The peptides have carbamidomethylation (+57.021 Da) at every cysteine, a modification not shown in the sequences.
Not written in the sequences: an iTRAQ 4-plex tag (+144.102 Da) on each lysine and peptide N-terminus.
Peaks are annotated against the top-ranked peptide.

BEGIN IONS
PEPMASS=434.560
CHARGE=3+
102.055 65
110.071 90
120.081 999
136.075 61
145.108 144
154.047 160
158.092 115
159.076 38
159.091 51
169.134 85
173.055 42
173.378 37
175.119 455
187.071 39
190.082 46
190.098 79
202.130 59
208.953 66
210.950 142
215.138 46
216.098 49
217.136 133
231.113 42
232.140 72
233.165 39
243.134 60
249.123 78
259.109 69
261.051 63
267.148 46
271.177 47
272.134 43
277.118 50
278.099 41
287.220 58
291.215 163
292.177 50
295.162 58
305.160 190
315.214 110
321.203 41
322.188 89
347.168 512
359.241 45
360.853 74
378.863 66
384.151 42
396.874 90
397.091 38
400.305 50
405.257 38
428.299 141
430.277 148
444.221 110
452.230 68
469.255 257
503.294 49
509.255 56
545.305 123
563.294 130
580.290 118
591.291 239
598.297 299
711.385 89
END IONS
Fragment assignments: 102.055: E immonium, 120.081: F immonium, 145.108: cleaved tag, 158.092: y1-NH3+, 175.119: y1+, 215.138: internal LE-CO, 232.140: b1+, 243.134: internal LE, 249.123: internal EF-CO, 259.109: internal EF-H2O, 277.118: internal EF, 305.160: y2-NH3+, 322.188: y2+, 347.168: b2+, 444.221: b3+, 452.230: y3-NH3+, 469.255: y3+, 563.294: a4+, 580.290: y4-H2O+, 591.291: b4+, 598.297: y4+, 711.385: y5+
Sequence: SDPFLEFFR (secure, 99%)
Chemical formula: C60[13C]3H88N13[15N]O16; Monoisotopic mass: 1300.6574 Da; Cleavages seen: 8 of 8; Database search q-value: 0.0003; From protein: Copine-1 (Cpne1, Q8C166); Location: 157-165

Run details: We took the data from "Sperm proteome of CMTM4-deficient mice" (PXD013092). Sampled organism(s): Mus musculus. Experimental condition: material: sperm; itraq mix: Cmtm4 knockout and wild type. Protease used: trypsin. The instrument used was Q Exactive.